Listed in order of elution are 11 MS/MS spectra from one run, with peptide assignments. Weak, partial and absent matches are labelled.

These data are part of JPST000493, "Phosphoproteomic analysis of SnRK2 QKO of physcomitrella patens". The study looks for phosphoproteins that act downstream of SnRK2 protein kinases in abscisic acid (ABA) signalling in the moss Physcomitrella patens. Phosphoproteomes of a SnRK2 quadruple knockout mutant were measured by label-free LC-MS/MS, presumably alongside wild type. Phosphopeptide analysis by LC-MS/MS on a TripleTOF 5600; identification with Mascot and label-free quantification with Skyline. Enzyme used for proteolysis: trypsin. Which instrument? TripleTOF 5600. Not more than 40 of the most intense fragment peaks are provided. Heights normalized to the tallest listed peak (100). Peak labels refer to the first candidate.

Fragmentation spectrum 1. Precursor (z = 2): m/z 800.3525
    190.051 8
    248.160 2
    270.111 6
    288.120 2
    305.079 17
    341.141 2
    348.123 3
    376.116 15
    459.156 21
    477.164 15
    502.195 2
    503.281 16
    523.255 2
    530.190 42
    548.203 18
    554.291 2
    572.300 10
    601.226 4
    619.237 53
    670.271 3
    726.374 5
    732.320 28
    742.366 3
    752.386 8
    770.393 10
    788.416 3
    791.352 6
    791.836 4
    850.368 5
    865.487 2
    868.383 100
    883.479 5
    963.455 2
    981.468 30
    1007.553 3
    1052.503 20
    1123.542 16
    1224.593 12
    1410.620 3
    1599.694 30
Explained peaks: 868.383 [y8], 619.237 [b6], 530.190 [b5-18], 1599.694 [precursor], 981.468 [y9], 732.320 [b7], 459.156 [b4-18], 1052.503 [y10], 548.203 [b5], 305.079 [b2], 503.281 [y5], 1123.542 [y11], 376.116 [b3], 477.164 [b4], 1224.593 [y12], 770.393 [y8-98], 572.300 [y6-98], 190.051 [b1], 791.352 [precursor-18^2+], 883.479 [y9-98], 850.368 [y8-18], 791.836 [precursor-17^2+], 601.226 [b6-18], 670.271 [y6], 348.123 [a3], 248.160 [y2], 288.120 [DAT internal], 963.455 [y9-18]
Candidate sequences:
* [Acetyl]-M[Oxidation]DATAALPTS[Phospho]PSATK	98%
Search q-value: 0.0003
Measured neutral mass: 1598.690 Da
Residues the ladder does not order: P8-T9, P11-A13, T14-K15

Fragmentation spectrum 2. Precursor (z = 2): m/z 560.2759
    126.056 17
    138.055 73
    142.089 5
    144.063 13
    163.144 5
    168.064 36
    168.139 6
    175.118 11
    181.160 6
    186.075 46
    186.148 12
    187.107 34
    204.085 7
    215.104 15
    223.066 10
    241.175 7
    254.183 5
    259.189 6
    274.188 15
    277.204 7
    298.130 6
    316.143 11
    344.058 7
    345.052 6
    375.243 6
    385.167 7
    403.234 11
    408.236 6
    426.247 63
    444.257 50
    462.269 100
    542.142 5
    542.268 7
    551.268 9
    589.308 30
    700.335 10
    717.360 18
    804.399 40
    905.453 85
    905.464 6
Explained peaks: 905.453 [y7], 804.399 [y6], 187.107 [a2], 589.308 [y4], 717.360 [y5], 274.188 [y2], 215.104 [b2], 175.118 [y1], 403.234 [y3], 700.335 [y5-17], 551.268 [precursor-18^2+], 385.167 [b4-18]
Candidate sequences:
* DVTSQWEVR	99%
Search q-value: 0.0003
Measured neutral mass: 1118.537 Da
Residues the ladder does not order: D1-V2

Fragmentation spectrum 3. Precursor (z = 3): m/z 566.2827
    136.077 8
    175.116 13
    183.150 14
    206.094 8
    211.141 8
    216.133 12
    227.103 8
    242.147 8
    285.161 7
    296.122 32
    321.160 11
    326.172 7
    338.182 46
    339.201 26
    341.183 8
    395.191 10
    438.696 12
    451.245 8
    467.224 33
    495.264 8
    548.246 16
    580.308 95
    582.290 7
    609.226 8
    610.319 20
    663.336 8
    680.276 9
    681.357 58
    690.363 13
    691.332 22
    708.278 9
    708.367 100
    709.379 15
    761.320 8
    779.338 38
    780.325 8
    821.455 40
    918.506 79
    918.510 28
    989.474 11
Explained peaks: 708.367 [y5], 580.308 [y4], 918.506 [y7], 681.357 [b7-98], 338.182 [y2], 821.455 [y6], 779.338 [b7], 467.224 [y3], 339.201 [PLQ internal], 691.332 [y5-17], 610.319 [b6-98], 175.116 [y1], 690.363 [y5-18], 438.696 [b8^2+], 216.133 [b2], 989.474 [b9], 321.160 [y2-17], 227.103 [PE internal], 136.077 [imm. Y], 609.226 [b5], 451.245 [y7-17^2+], 761.320 [b7-18], 341.183 [b7-98^2+], 326.172 [PEV internal], 285.161 [b3-98]
Candidate sequences:
* SKS[Phospho]PEVAPLQLEYR	95%
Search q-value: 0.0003
Measured neutral mass: 1695.826 Da
Residues the ladder does not order: S1-K2, S3-E5, V6-A7

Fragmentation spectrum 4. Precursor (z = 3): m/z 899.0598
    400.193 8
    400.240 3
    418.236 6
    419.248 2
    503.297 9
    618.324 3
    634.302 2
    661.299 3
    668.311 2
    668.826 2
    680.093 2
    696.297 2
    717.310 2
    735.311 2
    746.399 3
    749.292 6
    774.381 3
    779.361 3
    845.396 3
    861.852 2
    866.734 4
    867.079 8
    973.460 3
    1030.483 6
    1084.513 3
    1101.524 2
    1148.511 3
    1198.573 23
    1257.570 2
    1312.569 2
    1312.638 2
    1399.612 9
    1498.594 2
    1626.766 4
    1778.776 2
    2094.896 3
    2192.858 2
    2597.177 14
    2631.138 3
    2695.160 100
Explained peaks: 2695.160 [precursor], 1198.573 [y11], 503.297 [y4], 1399.612 [b14-98], 400.193 [b4], 749.292 [b14^2+], 1030.483 [y9], 973.460 [y8], 2094.896 [b21-98], 618.324 [y5], 774.381 [b8], 1148.511 [y21^2+], 661.299 [b7], 1084.513 [y10-17], 2192.858 [b21], 1312.638 [y12], 861.852 [b17^2+], 1101.524 [y10]
Candidate sequences:
* RGADGGFIM[Oxidation]SAS[Phospho]HNPAGPEEDWGIK	55%
* RGADGGFIM[Oxidation]S[Phospho]ASHNPAGPEEDWGIK	35%
These differ only in where the modification sits.
Measured neutral mass: 2694.158 Da

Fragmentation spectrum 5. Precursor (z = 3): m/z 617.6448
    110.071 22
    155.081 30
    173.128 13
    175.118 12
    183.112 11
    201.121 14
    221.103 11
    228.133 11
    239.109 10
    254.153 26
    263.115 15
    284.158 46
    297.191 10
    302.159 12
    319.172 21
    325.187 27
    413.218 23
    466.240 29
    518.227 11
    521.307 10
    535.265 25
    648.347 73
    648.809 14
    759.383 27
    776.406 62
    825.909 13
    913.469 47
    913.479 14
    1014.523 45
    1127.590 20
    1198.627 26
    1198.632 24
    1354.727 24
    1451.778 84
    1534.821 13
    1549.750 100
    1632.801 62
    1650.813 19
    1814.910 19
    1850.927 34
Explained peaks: 1549.750 [y14], 1451.778 [y14-98], 648.347 [y6-98], 1632.801 [y15-18], 776.406 [y7-98], 913.469 [y8-98], 284.158 [b3-18], 1014.523 [y9-98], 155.081 [PG internal], 466.240 [y4], 325.187 [PGVA internal], 535.265 [y5-98], 1198.632 [y11-98], 1354.727 [y13-98], 110.071 [imm. H], 319.172 [y3], 1127.590 [y10-98], 1650.813 [y15], 201.121 [b2], 648.809 [y11^2+], 825.909 [y15^2+], 173.128 [a2], 175.118 [y1], 228.133 [GVA internal], 183.112 [b2-18]
Candidate sequences:
* LSTPGVALTHQLS[Phospho]FGSR	99%
Measured neutral mass: 1849.913 Da
Residues the ladder does not order: L1-S2, P4-V6, A7-S13, G15-S16

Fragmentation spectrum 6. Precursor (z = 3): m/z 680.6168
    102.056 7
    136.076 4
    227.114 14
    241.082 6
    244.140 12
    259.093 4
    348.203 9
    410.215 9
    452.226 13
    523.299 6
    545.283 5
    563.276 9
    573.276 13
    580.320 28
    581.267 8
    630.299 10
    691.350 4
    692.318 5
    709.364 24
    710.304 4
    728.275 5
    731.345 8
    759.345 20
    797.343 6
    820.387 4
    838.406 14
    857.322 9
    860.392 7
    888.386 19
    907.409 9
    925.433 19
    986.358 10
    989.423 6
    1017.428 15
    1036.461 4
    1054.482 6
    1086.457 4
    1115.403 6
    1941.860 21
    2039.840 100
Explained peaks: 2039.840 [precursor], 580.320 [y5], 709.364 [y6], 759.345 [b7-98], 925.433 [y8], 888.386 [b8-98], 1017.428 [b9-98], 838.406 [y7], 227.114 [b2-17], 573.276 [b5-98], 244.140 [b2], 630.299 [b6-98], 986.358 [b8], 857.322 [b7], 410.215 [b4-98], 102.056 [imm. E], 523.299 [y4], 241.082 [EE-18 internal], 1054.482 [y9], 1115.403 [b9], 728.275 [b6], 136.076 [imm. Y], 1036.461 [y9-18], 691.350 [y6-18], 259.093 [EE internal], 820.387 [y7-18]
Candidate sequences:
* SRPS[Phospho]YGEEESEEGGYRK	99%
Measured neutral mass: 2038.829 Da
Residues the ladder does not order: S1-R2, P3-G6, G14-K17

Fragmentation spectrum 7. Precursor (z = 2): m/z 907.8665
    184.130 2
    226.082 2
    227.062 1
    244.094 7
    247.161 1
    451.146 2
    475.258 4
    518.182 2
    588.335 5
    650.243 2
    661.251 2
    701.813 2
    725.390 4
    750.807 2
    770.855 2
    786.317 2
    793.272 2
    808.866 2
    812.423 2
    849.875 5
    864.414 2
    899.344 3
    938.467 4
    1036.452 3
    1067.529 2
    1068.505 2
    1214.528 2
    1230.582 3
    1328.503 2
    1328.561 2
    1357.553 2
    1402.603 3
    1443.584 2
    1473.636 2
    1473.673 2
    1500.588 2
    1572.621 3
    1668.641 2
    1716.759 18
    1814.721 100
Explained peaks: 1814.721 [precursor], 244.094 [b2], 588.335 [y5], 938.467 [y9-98], 475.258 [y4], 725.390 [y6], 1402.603 [y13-98], 899.344 [precursor-17^2+], 1036.452 [y9], 1230.582 [y11-98], 650.243 [b6], 750.807 [y13^2+], 1500.588 [y13], 701.813 [y13-98^2+], 812.423 [y7], 1473.673 [y14-98], 1328.561 [y11], 226.082 [b2-18], 1357.553 [b13-98], 1443.584 [y12], 1067.529 [y10-98], 1668.641 [b15], 786.317 [y14^2+], 227.062 [b2-17]
Candidate sequences:
* DQAGDYEGS[Phospho]SHLDNVK	90%
* DQAGDYEGSS[Phospho]HLDNVK	10%
These differ only in where the modification sits.
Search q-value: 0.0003
Measured neutral mass: 1813.718 Da
Residues the ladder does not order: D1-Q2, G8-S9, D13-V15

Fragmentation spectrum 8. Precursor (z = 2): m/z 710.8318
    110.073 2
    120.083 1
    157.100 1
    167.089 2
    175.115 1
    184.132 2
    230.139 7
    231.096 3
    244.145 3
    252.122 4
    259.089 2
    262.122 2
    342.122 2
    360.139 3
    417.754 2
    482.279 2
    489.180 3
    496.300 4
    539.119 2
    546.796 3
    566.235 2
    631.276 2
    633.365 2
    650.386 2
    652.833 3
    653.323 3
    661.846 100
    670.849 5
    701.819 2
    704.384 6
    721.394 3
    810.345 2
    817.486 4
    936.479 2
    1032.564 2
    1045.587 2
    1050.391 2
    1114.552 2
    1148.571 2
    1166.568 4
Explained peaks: 661.846 [precursor-98^2+], 231.096 [b2], 244.145 [y2-98], 360.139 [b3], 489.180 [b4], 546.796 [y9-98^2+], 417.754 [y7-98^2+], 482.279 [y8-98^2+], 650.386 [y5-98], 701.819 [precursor-18^2+], 110.073 [imm. H], 342.122 [y2], 1148.571 [b10-98]
Candidate sequences:
* TEEELAHLRS[Phospho]R	99%
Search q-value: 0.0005
Measured neutral mass: 1419.649 Da
Residues the ladder does not order: T1-E2, L5-R9, S10-R11

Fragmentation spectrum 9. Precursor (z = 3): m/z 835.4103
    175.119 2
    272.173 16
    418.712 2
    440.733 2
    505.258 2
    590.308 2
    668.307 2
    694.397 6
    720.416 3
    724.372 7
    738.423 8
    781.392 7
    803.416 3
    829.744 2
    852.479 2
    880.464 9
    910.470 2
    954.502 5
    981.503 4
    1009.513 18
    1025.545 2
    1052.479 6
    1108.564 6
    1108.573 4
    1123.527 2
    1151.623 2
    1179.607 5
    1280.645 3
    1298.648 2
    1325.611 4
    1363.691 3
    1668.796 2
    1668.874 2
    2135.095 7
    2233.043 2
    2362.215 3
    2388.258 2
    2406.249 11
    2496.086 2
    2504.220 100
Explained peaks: 2504.220 [precursor], 1009.513 [b10], 272.173 [y2], 880.464 [b9], 738.423 [y7-98], 724.372 [b7], 2135.095 [b22-98], 781.392 [b8], 1052.479 [y9], 1179.607 [b12], 954.502 [y9-98], 1108.573 [b11], 981.503 [a10], 1325.611 [y12], 1280.645 [b13], 1363.691 [b14-18], 1025.545 [y10-98], 505.258 [b10^2+], 668.307 [y5], 590.308 [b12^2+], 1668.796 [b17], 1298.648 [y13-98], 829.744 [precursor-17^3+], 440.733 [b9^2+], 418.712 [y7^2+], 2233.043 [b22], 1123.527 [y10], 175.119 [y1]
Candidate sequences:
* RLAGPNDGVEVATTASEPAKTS[Phospho]PR	90%
* RLAGPNDGVEVATTASEPAKT[Phospho]SPR	5%
These differ only in where the modification sits.
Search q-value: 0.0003
Measured neutral mass: 2503.209 Da
Residues the ladder does not order: R1-D7, S16-E17, P18-A19, K20-S22

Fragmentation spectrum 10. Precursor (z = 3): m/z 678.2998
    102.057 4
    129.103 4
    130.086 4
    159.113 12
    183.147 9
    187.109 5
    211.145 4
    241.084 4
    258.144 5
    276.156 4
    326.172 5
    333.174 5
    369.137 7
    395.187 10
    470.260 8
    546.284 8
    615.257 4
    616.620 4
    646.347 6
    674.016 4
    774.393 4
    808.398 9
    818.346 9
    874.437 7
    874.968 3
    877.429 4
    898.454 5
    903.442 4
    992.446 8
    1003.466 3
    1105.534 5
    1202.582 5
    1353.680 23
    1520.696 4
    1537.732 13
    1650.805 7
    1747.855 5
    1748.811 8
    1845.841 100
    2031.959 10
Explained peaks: 369.137 [b3-18], 646.347 [y6], 258.144 [y2-18], 129.103 [y1-18], 774.393 [y7], 615.257 [b5], 903.442 [y8], 276.156 [y2], 130.086 [y1-17], 241.084 [b2-18], 102.057 [a1]
Candidate sequences:
* EEQVEEEEQEQAGEIEK	90%
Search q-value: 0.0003
Measured neutral mass: 2031.878 Da
Residues the ladder does not order: E1-E5, E6-Q9, A12-I15, E16-K17

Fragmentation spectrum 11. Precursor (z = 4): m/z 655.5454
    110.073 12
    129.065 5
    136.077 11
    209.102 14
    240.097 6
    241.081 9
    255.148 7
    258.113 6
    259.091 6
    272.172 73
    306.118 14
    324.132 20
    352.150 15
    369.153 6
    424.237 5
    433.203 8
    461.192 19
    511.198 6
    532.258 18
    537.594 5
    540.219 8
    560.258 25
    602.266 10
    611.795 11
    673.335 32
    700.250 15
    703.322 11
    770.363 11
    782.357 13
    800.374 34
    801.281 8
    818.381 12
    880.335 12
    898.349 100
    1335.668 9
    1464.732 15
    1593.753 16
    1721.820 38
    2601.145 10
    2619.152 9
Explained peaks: 898.349 [y7], 272.172 [y2], 1721.820 [b14], 800.374 [y7-98], 673.335 [b6], 560.258 [b5], 324.132 [b3], 461.192 [b4], 1593.753 [b13], 1464.732 [b12], 700.250 [y5], 209.102 [b2], 306.118 [b3-18], 110.073 [imm. H], 880.335 [y7-18], 703.322 [y6-98], 136.077 [imm. Y], 611.795 [b10^2+], 602.266 [y5-98], 2619.152 [precursor], 241.081 [EE-18 internal], 1335.668 [b11], 540.219 [y4], 255.148 [y2-17], 259.091 [EE internal]
Candidate sequences:
* HADHVLKEEYLEEQPTC[Carbamidomethyl]ST[Phospho]PR	85%
* HADHVLKEEYLEEQPTC[Carbamidomethyl]S[Phospho]TPR	15%
These differ only in where the modification sits.
Measured neutral mass: 2618.152 Da
Residues the ladder does not order: H1-A2, K7-Y10, P15-T16, S18-T19, P20-R21